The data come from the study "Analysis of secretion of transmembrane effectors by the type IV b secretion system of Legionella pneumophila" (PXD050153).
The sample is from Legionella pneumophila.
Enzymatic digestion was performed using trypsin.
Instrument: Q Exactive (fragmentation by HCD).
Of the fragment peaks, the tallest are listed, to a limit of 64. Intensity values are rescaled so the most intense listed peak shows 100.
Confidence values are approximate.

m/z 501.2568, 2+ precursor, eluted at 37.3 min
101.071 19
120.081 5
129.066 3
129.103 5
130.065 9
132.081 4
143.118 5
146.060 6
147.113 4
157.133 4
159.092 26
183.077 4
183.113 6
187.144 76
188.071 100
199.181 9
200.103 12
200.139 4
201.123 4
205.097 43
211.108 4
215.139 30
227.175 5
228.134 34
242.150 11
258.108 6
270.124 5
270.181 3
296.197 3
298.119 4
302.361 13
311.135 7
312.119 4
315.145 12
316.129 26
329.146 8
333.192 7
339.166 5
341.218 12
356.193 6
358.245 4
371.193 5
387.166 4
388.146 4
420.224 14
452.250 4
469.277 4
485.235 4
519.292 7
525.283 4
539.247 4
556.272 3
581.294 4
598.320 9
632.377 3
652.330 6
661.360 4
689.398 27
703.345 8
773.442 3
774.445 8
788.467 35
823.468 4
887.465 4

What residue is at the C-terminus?
Tryptophan, symbol W.

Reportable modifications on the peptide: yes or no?
Negative.

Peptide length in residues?
8 residues long.

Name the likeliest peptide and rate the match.
#1 LNLQEAQW (very strong, 98%)

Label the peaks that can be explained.
imm Q	101.071
imm W	159.092
a2	200.139
y1	205.097
b2-NH3	211.108
b2	228.134
int. QEA-H2O	311.135
y2-H2O	315.145
y2-NH3	316.129
int. QEA	329.146
b3	341.218
int. NLQ	356.193
int. LQE	371.193
y3-NH3	387.166
b4-NH3	452.250
b4	469.277
int. NLQE	485.235
b5-NH3	581.294
b5	598.320
b6-NH3	652.330

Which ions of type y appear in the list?
y1.

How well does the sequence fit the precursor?
The m/z should be 501.2562 in theory, so the error is +1.2 ppm.

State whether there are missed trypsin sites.
There are none.